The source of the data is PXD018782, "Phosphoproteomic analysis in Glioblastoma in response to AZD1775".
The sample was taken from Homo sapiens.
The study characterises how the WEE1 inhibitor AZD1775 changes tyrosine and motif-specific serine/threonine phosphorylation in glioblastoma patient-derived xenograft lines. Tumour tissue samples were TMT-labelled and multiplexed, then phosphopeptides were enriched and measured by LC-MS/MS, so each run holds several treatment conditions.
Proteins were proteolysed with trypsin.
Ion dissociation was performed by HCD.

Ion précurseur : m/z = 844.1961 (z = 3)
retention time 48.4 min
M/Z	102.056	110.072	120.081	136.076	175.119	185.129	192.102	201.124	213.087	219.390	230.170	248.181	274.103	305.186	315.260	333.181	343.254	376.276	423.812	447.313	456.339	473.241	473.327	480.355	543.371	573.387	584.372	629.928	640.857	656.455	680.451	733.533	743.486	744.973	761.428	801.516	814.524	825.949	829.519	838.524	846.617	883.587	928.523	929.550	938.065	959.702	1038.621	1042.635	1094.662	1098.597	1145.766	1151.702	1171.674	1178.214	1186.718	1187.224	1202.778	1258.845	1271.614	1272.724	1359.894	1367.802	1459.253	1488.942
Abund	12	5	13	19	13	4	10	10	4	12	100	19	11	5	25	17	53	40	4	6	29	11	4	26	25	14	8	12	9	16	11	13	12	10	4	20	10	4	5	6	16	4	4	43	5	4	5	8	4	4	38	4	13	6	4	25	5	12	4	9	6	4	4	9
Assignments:
- 102.056: imm. E
- 201.124: LS internal
- 230.170: cleaved tag
- 274.103: SAD internal
- 315.260: a1
- 343.254: b1
- 376.276: y1
- 423.812: y3^2
- 456.339: b2
- 480.355: y4^2
- 543.371: b3
- 573.387: y6^2
- 629.928: y7^2
- 656.455: b4
- 680.451: y8^2
- 733.533: y2
- 743.486: b5
- 744.973: y9^2
- 801.516: y10^2
- 814.524: b6
- 838.524: parent-NH3^3
- 846.617: y3
- 929.550: b7
- 938.065: y13^2
- 959.702: y4
- 1042.635: b8
- 1094.662: y16^2
- 1145.766: y6
- 1171.674: b9
- 1258.845: y7
- 1272.724: b10
- 1359.894: y8
- 1367.802: b11-H2O
- 1488.942: y9
Ranked matches:
1. [TMT6plex]-ILSISADIETIGEILK[TMT6plex]K[TMT6plex] (very high)
Modifications: a TMT 6/10/11-plex tag on the N-terminus, a TMT 6/10/11-plex tag on K16 and a TMT 6/10/11-plex tag on K17 | Protein's organism: Homo sapiens | Observed mass: 2529.566 Da | Order not fixed by the main ion series: G12-E13